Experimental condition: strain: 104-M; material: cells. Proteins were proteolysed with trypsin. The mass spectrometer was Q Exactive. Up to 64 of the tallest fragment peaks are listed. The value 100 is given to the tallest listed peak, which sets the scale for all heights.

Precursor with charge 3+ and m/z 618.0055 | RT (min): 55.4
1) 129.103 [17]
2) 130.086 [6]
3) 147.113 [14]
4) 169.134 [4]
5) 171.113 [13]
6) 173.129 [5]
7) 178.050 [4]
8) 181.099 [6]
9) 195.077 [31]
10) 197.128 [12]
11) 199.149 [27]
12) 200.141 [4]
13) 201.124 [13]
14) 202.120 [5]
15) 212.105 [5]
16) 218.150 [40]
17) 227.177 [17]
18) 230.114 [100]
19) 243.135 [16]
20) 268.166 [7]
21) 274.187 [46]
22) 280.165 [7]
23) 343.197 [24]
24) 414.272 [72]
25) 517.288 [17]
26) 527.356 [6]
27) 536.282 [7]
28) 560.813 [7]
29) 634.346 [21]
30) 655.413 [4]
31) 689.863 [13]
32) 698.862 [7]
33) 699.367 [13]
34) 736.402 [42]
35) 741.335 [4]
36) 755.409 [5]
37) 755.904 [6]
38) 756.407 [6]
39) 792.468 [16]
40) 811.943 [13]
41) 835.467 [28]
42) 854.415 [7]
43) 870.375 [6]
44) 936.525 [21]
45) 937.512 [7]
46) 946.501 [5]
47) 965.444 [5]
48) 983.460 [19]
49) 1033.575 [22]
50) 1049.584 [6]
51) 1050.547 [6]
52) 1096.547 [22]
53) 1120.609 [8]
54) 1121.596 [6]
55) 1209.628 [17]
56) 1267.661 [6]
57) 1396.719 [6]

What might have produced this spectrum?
{"TQLLEFAEQHQIPVAK": "very high, 99%"}

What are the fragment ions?
mz,ion
129.10,y1-H2O
130.09,y1-NH3
147.11,y1
169.13,internal PV-CO
171.11,internal VA
197.13,internal PV
200.14,y2-H2O
201.12,y2-NH3
202.12,a2
212.11,b2-H2O
218.15,y2
227.18,internal LL
230.11,b2
243.14,internal LE
268.17,internal PVA
343.20,b3
414.27,y4
527.36,y5
560.81,y10++
634.35,y11++
655.41,y6
689.86,y12-H2O++
698.86,y12++
755.41,y13++
755.90,y13++ M+1
756.41,y13++ M+2
792.47,y7
811.94,y14++
1049.58,y9
1120.61,y10
1267.66,y11
1396.72,y12

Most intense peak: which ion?
m/z 230.114 is assigned as b2, that is, the first 2 residues (TQ), charge 1+.

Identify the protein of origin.
Argininosuccinate synthase (argG, Q57FU2), residues 158 to 173.

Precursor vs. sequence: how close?
m/z calculated: 618.0036. Resulting error: +3.0 ppm.

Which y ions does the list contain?
y1, y2, y4, y5, y6, y7, y9, y10, y11, y12, y13 and y14.